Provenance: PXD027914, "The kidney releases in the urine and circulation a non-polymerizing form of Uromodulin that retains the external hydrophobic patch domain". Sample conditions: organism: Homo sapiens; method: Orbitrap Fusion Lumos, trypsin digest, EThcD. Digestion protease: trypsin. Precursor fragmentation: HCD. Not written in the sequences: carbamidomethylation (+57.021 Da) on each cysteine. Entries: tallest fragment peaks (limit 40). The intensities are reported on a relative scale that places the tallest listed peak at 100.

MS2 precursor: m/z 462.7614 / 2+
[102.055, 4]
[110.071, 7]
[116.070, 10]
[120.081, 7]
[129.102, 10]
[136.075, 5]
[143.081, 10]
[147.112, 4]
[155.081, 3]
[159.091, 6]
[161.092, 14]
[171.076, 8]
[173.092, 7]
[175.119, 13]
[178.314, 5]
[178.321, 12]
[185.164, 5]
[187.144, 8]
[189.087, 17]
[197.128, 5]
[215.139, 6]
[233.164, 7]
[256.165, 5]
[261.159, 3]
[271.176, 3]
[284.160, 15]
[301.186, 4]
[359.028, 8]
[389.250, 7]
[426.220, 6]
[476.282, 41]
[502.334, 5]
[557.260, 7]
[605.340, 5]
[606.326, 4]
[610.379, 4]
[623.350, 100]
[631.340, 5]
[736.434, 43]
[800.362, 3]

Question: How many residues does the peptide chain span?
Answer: Length: 8 residues.

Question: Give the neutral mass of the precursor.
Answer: 923.508 Da, the result of (m/z minus 1.00728) times 2.

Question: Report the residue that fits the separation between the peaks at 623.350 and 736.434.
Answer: A difference of 113.084 is observed; it matches leucine or isoleucine (L/I), residue mass 113.084.

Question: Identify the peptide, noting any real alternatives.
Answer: STIFSTLR
Probability: 99%

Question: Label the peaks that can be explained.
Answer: 120.081 = immonium F, 161.092 = a2, 171.076 = b2-H2O, 175.119 = y1, 187.144 = internal-TI-CO, 189.087 = b2, 197.128 = internal-TI-H2O, 215.139 = internal-TI, 233.164 = internal-IF-CO, 261.159 = internal-IF, 271.176 = y2-NH3, 284.160 = b3-H2O, 389.250 = y3, 476.282 = y4, 605.340 = y5-H2O, 606.326 = y5-NH3, 623.350 = y5, 736.434 = y6